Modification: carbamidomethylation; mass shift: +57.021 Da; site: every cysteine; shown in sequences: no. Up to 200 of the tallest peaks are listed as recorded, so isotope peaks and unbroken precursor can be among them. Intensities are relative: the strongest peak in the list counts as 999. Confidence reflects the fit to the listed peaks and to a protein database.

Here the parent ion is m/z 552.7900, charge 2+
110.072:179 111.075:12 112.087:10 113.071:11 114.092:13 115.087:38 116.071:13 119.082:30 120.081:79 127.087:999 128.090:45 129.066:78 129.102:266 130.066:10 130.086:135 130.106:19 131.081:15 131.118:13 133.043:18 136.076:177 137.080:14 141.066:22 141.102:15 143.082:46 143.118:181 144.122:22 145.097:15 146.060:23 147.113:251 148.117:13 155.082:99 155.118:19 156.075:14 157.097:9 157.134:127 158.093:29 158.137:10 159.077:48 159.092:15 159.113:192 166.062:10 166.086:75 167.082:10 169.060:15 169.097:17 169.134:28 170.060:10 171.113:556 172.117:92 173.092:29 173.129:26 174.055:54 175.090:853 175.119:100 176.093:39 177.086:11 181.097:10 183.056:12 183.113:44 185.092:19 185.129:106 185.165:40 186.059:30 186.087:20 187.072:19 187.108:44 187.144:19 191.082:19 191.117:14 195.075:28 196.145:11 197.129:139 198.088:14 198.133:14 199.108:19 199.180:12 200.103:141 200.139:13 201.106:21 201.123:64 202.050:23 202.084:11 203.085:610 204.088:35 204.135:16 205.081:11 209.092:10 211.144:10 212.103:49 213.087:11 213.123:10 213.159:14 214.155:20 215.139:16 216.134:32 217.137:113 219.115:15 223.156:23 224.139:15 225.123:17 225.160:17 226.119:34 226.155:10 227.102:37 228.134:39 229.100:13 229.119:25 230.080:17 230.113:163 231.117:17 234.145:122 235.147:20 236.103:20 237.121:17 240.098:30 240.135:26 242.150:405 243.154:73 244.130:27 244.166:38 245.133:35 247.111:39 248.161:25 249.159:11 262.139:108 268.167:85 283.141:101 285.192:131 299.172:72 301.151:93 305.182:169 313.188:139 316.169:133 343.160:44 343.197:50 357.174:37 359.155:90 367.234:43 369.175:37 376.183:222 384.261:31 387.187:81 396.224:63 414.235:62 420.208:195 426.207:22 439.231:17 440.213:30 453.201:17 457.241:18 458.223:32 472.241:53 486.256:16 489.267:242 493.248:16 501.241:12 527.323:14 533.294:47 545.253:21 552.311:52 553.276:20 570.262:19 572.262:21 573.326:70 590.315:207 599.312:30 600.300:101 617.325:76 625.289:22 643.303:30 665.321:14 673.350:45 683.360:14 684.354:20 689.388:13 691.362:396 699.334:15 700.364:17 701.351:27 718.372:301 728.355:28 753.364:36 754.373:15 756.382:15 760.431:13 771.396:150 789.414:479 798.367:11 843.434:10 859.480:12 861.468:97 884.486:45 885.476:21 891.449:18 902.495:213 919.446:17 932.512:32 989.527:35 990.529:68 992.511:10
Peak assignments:
* 129.10 = y1-18
* 130.09 = y1-17
* 130.11 = y1-18 13C
* 147.11 = y1
* 148.12 = y1 13C
* 175.09 = a2
* 176.09 = a2 13C
* 203.09 = b2
* 204.09 = b2 13C
* 244.13 = y2-18
* 262.14 = y2
* 283.14 = ATQ-18 internal
* 301.15 = ATQ internal
* 316.17 = b3
* 343.16 = LND internal
* 343.20 = TQL internal
* 359.16 = y3-17
* 376.18 = y3
* 414.24 = LATQ internal
* 457.24 = TQLN internal
* 472.24 = y4-17
* 489.27 = y4
* 599.31 = y5-18
* 600.30 = y5-17
* 617.33 = y5
* 700.36 = y6-18
* 701.35 = y6-17
* 718.37 = y6
* 771.40 = y7-18
* 789.41 = y7
* 843.43 = b8
* 884.49 = y8-18
* 885.48 = y8-17
* 902.50 = y8
Candidates, best first:
1. AMLATQLNDK - 0.99
Mods: none | Error: +0.9 ppm | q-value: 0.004 | Observed mass: 1103.565 Da | Order not shown by the fragments: A1-M2

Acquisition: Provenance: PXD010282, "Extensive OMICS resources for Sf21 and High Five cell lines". The study's record names Spodoptera frugiperda and Trichoplusia ni. Sample details: strain: Sf21; material: cells; extract: tryptic peptides, high pH reversed-phase prefractionated; method: MaxQuant Andromeda peak list, HCD FTMS. Enzymatic digestion was performed using trypsin. Multiply charged fragments may be listed at their singly charged m/z, since the data were charge-deconvoluted.